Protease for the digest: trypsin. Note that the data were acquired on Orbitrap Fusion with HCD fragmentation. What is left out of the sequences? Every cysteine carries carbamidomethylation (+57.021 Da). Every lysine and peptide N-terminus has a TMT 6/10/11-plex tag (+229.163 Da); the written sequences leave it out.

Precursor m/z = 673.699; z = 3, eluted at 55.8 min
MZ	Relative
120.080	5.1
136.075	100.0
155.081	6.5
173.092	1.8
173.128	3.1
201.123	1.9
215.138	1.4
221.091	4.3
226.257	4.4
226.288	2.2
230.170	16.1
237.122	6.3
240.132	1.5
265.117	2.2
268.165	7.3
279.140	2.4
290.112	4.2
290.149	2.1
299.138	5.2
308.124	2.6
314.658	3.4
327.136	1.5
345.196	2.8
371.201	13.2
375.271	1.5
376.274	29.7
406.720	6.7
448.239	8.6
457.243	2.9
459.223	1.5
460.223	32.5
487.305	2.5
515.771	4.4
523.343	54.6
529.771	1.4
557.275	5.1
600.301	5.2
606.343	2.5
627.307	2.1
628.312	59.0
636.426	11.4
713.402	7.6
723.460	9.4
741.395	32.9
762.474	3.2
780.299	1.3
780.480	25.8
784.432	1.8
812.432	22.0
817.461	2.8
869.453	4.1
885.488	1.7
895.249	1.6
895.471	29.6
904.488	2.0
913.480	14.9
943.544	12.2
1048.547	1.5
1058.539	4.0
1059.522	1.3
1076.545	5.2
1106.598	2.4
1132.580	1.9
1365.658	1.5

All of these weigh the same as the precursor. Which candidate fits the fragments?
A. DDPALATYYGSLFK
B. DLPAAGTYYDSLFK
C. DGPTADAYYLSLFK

A. The b and y ion matches total 15 for A, 5 for B and 5 for C.

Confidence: 0.99
Labelled peaks:
- 120.08: immonium F
- 136.08: immonium Y
- 155.08: internal-AT-H2O
- 173.09: internal-AT
- 173.13: internal-SL-CO
- 201.12: internal-SL
- 221.09: internal-YG
- 230.17: intact tag
- 237.12: internal-TY-CO
- 265.12: internal-TY
- 290.11: internal-YGS-H2O
- 308.12: internal-YGS
- 345.20: b1
- 376.27: y1
- 460.22: b2
- 523.34: y2
- 557.28: b3
- 628.31: b4
- 636.43: y3
- 713.40: a5
- 723.46: y4
- 741.40: b5
- 762.47: y5-H2O
- 780.48: y5
- 812.43: b6
- 885.49: a7
- 895.47: b7-H2O
- 913.48: b7
- 943.54: y6
- 1048.55: a8
- 1058.54: b8-H2O
- 1076.55: b8
- 1106.60: y7
- 1365.66: b11-H2O